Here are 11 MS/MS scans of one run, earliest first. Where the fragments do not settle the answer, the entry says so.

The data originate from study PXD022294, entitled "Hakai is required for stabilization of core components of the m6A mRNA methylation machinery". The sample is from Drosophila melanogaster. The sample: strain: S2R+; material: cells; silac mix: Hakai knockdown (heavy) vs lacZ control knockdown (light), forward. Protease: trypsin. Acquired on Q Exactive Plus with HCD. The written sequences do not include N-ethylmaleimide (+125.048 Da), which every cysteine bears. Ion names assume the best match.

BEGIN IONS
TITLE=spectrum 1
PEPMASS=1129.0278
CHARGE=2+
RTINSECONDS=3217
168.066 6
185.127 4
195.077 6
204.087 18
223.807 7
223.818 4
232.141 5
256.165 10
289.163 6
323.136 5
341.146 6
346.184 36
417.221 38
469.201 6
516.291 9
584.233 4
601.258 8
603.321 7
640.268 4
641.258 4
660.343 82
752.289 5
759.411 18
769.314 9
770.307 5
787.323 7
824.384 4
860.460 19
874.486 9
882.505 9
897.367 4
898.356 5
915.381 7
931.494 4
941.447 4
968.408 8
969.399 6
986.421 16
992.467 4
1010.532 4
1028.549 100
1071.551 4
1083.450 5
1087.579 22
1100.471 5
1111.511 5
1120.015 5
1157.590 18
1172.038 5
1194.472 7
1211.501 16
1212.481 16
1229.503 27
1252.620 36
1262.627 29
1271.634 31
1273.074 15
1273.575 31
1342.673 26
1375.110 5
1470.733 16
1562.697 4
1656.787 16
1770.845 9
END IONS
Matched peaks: none
First choice: unknown

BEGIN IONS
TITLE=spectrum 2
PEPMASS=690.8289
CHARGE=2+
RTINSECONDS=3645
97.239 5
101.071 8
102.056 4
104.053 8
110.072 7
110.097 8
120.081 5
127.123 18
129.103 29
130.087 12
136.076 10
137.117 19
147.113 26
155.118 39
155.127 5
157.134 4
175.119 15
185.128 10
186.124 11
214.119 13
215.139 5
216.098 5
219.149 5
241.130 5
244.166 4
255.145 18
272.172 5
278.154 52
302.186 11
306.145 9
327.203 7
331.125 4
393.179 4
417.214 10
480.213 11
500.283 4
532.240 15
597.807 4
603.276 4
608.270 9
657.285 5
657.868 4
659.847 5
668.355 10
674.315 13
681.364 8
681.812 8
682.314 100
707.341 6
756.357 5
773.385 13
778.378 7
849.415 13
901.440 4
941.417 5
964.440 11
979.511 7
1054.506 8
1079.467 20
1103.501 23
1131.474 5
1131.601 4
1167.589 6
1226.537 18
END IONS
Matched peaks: {"y1 +K": 147.113, "y2 +M": 278.154, "y3 +D": 393.179, "y4 +S": 480.213, "y5 +Q": 608.270, "y6 +V": 707.341, "y7 +A": 778.378, "y8 +A": 849.415, "y9 +D": 964.440, "y10 +D": 1079.467, "y11 +F": 1226.537, "b1 +(+26.02)-K": 155.118, "b2 +F": 302.186, "b3 +D": 417.214, "b4 +D": 532.240, "b5 +A": 603.276, "b6 +A": 674.315, "b7 +V": 773.385, "b8 +Q": 901.440, "b10 +SD": 1103.501, "y1-H2O": 129.103, "y1-NH3": 130.087, "b6-NH3": 657.285, "b7-NH3": 756.357, "a1": 127.123, "p-NH3++": 682.314, "QS internal": 216.098, "QSD internal": 331.125, "imm(Q)": 101.071, "imm(M)": 104.053, "imm(F)": 120.081}
First choice: (+26.02)-KFDDAAVQSDMK (confidence 90%)
Backbone bonds with an ion: 11 of 11

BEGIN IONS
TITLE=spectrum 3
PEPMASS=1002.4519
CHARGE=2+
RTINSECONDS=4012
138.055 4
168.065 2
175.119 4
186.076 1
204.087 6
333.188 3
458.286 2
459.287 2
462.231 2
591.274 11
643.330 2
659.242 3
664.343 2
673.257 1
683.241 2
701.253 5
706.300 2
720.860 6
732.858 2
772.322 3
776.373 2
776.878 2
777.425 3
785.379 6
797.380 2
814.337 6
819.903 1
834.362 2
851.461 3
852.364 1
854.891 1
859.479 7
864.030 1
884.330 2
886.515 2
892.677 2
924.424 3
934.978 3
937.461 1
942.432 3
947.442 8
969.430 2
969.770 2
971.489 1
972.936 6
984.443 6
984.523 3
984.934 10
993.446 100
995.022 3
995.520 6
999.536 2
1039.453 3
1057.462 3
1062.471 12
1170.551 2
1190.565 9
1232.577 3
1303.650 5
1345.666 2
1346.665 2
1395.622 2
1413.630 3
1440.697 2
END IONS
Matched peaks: {"y1 +R": 175.119, "y3 +SA": 333.188, "y4 +E": 462.231, "y5 +E": 591.274, "y6 +D": 706.300, "y7 +Q": 834.362, "y8 +L": 947.442, "y9 +D": 1062.471, "y10 +K": 1190.565, "y11 +L": 1303.650, "y12 +H": 1440.697, "y12++": 720.860, "y13++ +E": 785.379, "y15++ +YD": 924.424, "b5": 701.253, "b6 +L": 814.337, "b7 +K": 942.432, "b8 +D": 1057.462, "b9 +L": 1170.551, "b11 +QD": 1413.630, "y13-H2O++": 776.373, "b5-H2O": 683.241, "b8-H2O": 1039.453, "b11-H2O": 1395.622, "a5": 673.257, "p-H2O++": 993.446, "y13-H2O++ isotope": 776.878}
First choice: (+42.01)-NYDEHLKDLQDEESAR (confidence 90%)
Backbone bonds with an ion: 13 of 15

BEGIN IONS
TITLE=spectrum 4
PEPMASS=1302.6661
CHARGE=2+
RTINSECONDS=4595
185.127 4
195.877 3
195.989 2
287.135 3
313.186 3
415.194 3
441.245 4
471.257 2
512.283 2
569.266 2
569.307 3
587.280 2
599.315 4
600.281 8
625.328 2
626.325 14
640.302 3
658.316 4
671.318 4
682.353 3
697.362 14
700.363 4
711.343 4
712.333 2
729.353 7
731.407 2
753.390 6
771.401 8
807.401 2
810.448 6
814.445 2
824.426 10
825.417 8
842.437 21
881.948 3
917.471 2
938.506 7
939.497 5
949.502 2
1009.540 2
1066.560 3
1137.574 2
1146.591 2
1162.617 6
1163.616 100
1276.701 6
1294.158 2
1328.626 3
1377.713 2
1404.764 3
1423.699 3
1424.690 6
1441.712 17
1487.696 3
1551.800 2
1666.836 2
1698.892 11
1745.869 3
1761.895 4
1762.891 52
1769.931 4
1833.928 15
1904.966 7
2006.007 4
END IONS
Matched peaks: {"y2 +QR(+10.01)": 313.186, "y3 +Q": 441.245, "y4 +A": 512.283, "y5 +G": 569.307, "y6 +G": 626.325, "y7 +A": 697.362, "y8 +I": 810.448, "y9 +Q": 938.506, "y10 +A": 1009.540, "y11 +G": 1066.560, "y12 +P": 1163.616, "y13 +I": 1276.701, "y14 +Q": 1404.764, "y15 +M(+15.99)": 1551.800, "y17 +PN": 1762.891, "y17++": 881.948, "y18 +A": 1833.928, "y18++": 917.471, "y19 +A": 1904.966, "y20 +T": 2006.007, "b2 +AI": 185.127, "b5 +TGQ": 471.257, "b6 +Q": 599.315, "b7 +T": 700.363, "b8 +A": 771.401, "b9 +A": 842.437, "b10 +P": 939.497, "b13 +NM(+15.99)Q": 1328.626, "b14 +I": 1441.712, "b17 +PGA": 1666.836, "y12-NH3": 1146.591, "y17-CH4SO": 1698.892, "y17-NH3": 1745.869, "y18-CH4SO": 1769.931, "b7-H2O": 682.353, "b8-H2O": 753.390, "b9-H2O": 824.426, "b9-NH3": 825.417, "b14-CH4SO": 1377.713, "b14-H2O": 1423.699, "b14-NH3": 1424.690, "a9": 814.445, "p-NH3++": 1294.158, "TGQ internal": 287.135, "TGQQ internal": 415.194, "PNM(+15.99)QI internal": 600.281}
First choice: AITGQQTAAPNM(+15.99)QIPGAQIAGGAQQR(+10.01) (confidence 99%)
Backbone bonds with an ion: 21 of 25

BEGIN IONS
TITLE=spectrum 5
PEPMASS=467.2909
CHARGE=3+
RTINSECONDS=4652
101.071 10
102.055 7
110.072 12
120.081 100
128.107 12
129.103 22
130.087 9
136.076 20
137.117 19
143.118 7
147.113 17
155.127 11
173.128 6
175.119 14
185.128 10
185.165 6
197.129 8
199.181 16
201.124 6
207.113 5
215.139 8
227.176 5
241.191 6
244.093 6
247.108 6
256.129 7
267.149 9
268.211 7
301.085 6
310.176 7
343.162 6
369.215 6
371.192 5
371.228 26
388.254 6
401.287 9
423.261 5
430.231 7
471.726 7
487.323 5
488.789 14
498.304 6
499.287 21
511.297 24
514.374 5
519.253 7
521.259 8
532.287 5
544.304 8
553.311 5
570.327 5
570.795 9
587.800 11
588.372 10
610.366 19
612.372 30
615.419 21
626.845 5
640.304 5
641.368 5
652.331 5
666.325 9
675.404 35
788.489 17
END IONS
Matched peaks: {"y1 +K": 147.113, "y4 +QLV": 487.323, "y5 +T": 588.372, "y6 +S": 675.404, "y7 +L": 788.489, "b4": 499.287, "b5 +L": 612.372, "y1-H2O": 129.103, "y1-NH3": 130.087, "imm(Q)": 101.071}
First choice: KQ(+0.98)QILLSTQLVK (confidence 60%) / KQQ(+0.98)ILLSTQLVK (confidence 40%)

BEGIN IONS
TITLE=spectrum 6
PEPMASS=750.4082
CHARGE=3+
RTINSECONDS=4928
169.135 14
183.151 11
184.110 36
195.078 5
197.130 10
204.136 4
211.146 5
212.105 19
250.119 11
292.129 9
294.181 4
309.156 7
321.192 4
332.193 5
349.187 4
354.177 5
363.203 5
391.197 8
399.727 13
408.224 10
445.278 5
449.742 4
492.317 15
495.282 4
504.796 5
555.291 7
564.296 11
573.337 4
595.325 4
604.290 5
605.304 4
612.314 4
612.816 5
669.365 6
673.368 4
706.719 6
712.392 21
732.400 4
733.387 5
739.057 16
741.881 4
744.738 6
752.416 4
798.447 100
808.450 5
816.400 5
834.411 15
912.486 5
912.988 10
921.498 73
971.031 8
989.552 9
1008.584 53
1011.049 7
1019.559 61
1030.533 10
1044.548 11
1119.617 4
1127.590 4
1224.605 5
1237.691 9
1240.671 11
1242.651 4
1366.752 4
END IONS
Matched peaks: {"y2 +GK": 204.136, "y3 +Q": 332.193, "y4 +L": 445.278, "y5 +Q": 573.337, "y7 +PQ": 798.447, "y7++": 399.727, "y9 +PI": 1008.584, "y9++": 504.796, "y11 +TQ": 1237.691, "y14++ +LHQ": 808.450, "y16++ +PQ(+0.98)": 921.498, "y17++ +V": 971.031, "y18++ +P": 1019.559, "y19+++ +P": 712.392, "b2 +NP": 212.105, "b3 +P": 309.156, "b4 +V": 408.224, "y10-NH3": 1119.617, "y16-H2O++": 912.486, "y16-NH3++": 912.988, "y18-NH3++": 1011.049, "b2-NH3": 195.078, "b3-NH3": 292.129, "b4-NH3": 391.197, "b11-NH3": 1224.605, "b11-H2O++": 612.314, "a2": 184.110, "p-NH3+++": 744.738, "PV-CO internal": 169.135, "PI-CO internal": 183.151, "PV internal": 197.130, "PI internal": 211.146, "PPV internal": 294.181, "PQQ internal": 354.177, "PQ(+0.98)LHQ internal": 605.304, "PVPQ(+0.98)LH internal": 673.368, "b11-H2O++ isotope": 612.816}
First choice: NPPVPQ(+0.98)LHQTQPIPQQLQGK (confidence 75%) / NPPVPQLHQ(+0.98)TQPIPQQLQGK (confidence 20%)

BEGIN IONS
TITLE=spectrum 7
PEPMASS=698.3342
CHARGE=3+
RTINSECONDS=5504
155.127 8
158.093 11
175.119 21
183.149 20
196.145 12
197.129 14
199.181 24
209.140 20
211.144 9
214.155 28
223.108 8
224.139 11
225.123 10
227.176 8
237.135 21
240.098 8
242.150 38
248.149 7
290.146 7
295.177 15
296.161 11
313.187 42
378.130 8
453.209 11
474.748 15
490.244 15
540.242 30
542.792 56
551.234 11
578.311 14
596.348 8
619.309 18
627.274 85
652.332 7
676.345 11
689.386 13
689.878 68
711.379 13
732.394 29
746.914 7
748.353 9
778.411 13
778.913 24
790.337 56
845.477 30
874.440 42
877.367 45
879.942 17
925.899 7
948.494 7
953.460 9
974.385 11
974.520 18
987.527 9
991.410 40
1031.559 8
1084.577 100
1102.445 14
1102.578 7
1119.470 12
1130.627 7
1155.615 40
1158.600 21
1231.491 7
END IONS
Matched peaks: {"y1 +R": 175.119, "y2 +D": 290.146, "y3 +Y": 453.209, "y4 +S": 540.242, "y5 +S": 627.274, "y6 +Y": 790.337, "y7 +S": 877.367, "y8 +N": 991.410, "y9 +Q": 1119.470, "b2 +LL": 227.176, "b6": 732.394, "b7 +L": 845.477, "b8 +Q(+0.98)": 974.520, "b9 +Q": 1102.578, "b11++ +NS": 652.332, "y1-NH3": 158.093, "y8-NH3": 974.385, "y9-NH3": 1102.445, "y9-H2O++": 551.234, "y10-NH3": 1231.491, "b9-H2O": 1084.577, "b9-H2O++": 542.792, "a2": 199.181, "DDF internal": 378.130}
First choice: LLKDDFLQ(+0.98)QNSYSSYDR (confidence 99%)
Backbone bonds with an ion: 12 of 16

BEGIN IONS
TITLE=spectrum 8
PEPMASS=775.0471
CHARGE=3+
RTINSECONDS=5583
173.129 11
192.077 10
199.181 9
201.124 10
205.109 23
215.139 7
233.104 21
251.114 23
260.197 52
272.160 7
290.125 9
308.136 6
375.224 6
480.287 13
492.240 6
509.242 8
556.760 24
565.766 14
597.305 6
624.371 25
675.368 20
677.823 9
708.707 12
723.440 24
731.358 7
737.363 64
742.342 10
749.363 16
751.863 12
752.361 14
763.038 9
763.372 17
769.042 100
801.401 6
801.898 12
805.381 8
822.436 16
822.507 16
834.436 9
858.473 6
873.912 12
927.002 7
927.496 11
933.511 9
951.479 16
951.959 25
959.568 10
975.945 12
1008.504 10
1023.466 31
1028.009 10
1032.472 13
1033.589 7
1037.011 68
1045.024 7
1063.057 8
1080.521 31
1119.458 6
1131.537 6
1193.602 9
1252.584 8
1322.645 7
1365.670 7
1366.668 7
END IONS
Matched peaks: {"y2 +LK": 260.197, "y3 +D": 375.224, "y6 +GKD": 675.368, "y7 +F": 822.436, "y8 +E": 951.479, "y9 +E": 1080.521, "y10 +I": 1193.602, "y10++": 597.305, "y11 +E": 1322.645, "y14++ +SAE": 805.381, "y15++ +H": 873.912, "y17++ +GV": 951.959, "y18++ +I": 1008.504, "y19++ +G": 1037.011, "y20+++ +H": 737.363, "b2 +(+42.01)-AH": 251.114, "b3 +G": 308.136, "b8": 801.401, "b11++ +AEE": 565.766, "b19++": 1032.472, "y19-H2O++": 1028.009, "b2-H2O": 233.104, "b3-H2O": 290.125, "b10-H2O++": 492.240, "b11-H2O++": 556.760, "b13-H2O++": 677.823, "b14-H2O++": 742.342, "b19-H2O++": 1023.466, "p-H2O+++": 769.042}
First choice: (+42.01)-AHGIGVHSAEEIEEFGKDDLK (confidence 75%)

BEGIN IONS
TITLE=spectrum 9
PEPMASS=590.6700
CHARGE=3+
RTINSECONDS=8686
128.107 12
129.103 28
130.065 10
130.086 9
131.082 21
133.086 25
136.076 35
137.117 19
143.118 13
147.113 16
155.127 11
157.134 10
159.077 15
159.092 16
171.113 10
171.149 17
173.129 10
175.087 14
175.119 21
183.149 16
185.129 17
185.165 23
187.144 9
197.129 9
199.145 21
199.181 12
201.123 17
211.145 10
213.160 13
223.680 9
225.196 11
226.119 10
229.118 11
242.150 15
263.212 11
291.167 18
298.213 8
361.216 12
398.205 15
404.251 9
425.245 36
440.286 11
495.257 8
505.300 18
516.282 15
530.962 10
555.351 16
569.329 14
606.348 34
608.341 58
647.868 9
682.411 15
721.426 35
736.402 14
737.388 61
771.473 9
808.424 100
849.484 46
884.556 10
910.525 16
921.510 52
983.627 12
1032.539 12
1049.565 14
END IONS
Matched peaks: {"y1 +K": 147.113, "y3 +GS": 291.167, "y4 +L": 404.251, "y5 +T": 505.300, "y6 +T": 606.348, "y7 +M": 737.388, "y8 +A": 808.424, "y9 +I": 921.510, "y10 +Q": 1049.565, "b3 +(+26.02)-NKE": 398.205, "b4 +P": 495.257, "b5 +L": 608.341, "b6 +I": 721.426, "b6++": 361.216, "b7 +Q": 849.484, "b7++": 425.245, "y1-H2O": 129.103, "y1-NH3": 130.086, "y10-NH3": 1032.539, "y10-H2O++": 516.282, "LG-CO internal": 143.118, "IA-CO internal": 157.134, "LG internal": 171.113, "PL-CO internal": 183.149, "IA internal": 185.129, "PL internal": 211.145, "IQ internal": 242.150}
First choice: (+26.02)-NKEPLIQIAMTTLGSK (confidence 55%)

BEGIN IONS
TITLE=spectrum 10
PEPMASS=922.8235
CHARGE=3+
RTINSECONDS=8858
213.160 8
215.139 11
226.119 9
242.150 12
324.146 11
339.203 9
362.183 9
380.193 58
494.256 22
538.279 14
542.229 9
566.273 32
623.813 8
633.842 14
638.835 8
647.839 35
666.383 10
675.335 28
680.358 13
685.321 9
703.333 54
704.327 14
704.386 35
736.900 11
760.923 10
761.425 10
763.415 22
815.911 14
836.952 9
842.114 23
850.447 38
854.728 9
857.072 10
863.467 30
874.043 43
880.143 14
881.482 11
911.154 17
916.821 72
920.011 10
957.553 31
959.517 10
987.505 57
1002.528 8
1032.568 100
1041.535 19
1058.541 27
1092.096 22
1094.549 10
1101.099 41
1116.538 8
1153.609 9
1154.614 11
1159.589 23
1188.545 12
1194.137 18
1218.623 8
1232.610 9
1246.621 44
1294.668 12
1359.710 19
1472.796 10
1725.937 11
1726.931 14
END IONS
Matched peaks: {"y6": 763.415, "y7 +S": 850.447, "y8 +H": 987.505, "y8++": 494.256, "y9 +A": 1058.541, "y10 +T": 1159.589, "y11 +S": 1246.621, "y11++": 623.813, "y12 +L": 1359.710, "y12++": 680.358, "y13 +L": 1472.796, "y13++": 736.900, "y16 +PGV": 1725.937, "y16++": 863.467, "y17++ +L": 920.011, "y19++ +PQ": 1032.568, "y20++ +H": 1101.099, "y21++ +W": 1194.137, "y22+++ +H": 842.114, "b3 +ELH": 380.193, "b4 +W": 566.273, "b5 +H": 703.333, "b8 +PQL": 1041.535, "b11 +PGV": 1294.668, "b11++": 647.839, "b12++ +L": 704.386, "b13++ +L": 760.923, "b18++": 1002.528, "y20-H2O++": 1092.096, "b3-H2O": 362.183, "b5-H2O": 685.321, "b11-H2O++": 638.835, "b16-H2O++": 881.482, "a2": 215.139, "a4": 538.279, "a5": 675.335, "p-H2O+++": 916.821, "VL internal": 213.160, "PQ internal": 226.119, "QL internal": 242.150, "HW internal": 324.146, "PQL internal": 339.203, "b13++ isotope": 761.425, "y16 isotope": 1726.931}
First choice: ELHWHPQLPGVLLSTAHSGFNIFR(+10.01) (confidence 99%)
Backbone bonds with an ion: 14 of 23

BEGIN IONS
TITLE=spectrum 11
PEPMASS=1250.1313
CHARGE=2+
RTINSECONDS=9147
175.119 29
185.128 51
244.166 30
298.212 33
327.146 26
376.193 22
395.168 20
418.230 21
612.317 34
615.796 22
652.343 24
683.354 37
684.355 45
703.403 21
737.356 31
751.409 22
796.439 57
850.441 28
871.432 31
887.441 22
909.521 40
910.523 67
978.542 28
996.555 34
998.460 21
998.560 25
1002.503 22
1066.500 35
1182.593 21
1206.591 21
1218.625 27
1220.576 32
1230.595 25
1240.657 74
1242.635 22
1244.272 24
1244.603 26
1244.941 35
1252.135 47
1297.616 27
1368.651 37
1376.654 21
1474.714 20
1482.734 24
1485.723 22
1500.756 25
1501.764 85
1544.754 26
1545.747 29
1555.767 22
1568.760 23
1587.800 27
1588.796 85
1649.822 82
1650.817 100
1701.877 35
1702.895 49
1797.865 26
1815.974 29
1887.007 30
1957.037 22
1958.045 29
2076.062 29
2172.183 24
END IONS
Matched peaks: {"y8": 998.460, "y11 +GQ(+0.98)L": 1297.616, "y12 +A": 1368.651, "y15 +PAL": 1649.822, "b2 +LA": 185.128, "b3 +I": 298.212, "b6 +IEY": 703.403, "b7 +M(+15.99)": 850.441, "y15 isotope": 1650.817}
First choice: LAIIEYM(+15.99)PALAGQ(+0.98)LGQEFFDQK (confidence 85%)
Backbone bonds with an ion: 7 of 21